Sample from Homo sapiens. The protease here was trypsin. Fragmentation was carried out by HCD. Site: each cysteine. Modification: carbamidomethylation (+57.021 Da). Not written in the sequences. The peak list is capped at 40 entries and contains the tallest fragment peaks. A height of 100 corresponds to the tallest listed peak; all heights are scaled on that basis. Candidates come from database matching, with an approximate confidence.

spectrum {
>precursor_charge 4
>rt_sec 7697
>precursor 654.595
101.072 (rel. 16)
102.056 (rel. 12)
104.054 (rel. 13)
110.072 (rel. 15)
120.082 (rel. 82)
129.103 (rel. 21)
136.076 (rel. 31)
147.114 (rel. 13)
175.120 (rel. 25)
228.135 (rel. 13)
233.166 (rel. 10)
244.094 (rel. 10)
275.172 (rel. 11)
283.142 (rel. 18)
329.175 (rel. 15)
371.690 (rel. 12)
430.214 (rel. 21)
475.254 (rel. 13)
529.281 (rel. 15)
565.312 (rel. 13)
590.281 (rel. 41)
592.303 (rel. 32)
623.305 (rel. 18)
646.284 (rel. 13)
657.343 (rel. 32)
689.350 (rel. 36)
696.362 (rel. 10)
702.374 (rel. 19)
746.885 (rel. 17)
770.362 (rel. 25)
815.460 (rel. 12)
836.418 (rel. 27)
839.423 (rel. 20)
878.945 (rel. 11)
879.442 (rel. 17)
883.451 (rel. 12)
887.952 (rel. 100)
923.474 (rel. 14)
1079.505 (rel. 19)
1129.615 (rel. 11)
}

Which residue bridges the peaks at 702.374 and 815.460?
The residue matching the gap of 113.086 is leucine or isoleucine (L/I), residue mass 113.084.

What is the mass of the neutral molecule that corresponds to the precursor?
Take the m/z, subtract 1.00728, multiply what remains by 4, and you get 2614.351 Da.

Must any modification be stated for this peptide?
No, none.

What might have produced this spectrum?
VGMAAVQLAPGQTFDGEKLYQHVR (confidence 0.99)

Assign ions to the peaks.
101.072 imm. Q, 102.056 imm. E, 104.054 imm. M, 110.072 imm. H, 120.082 imm. F, 129.103 a2, 136.076 imm. Y, 175.120 y1, 228.135 VQ internal, 283.142 PGQ internal, 430.214 b5, 529.281 b6, 565.312 y9^2+, 592.303 y15^3+, 646.284 PGQTFD internal, 657.343 b7, 696.362 y11^2+, 702.374 y5, 746.885 y12^2+, 815.460 y6, 839.423 y14^2+, 878.945 y15-H2O^2+, 879.442 y15-NH3^2+, 887.952 y15^2+, 923.474 y16^2+, 1129.615 y9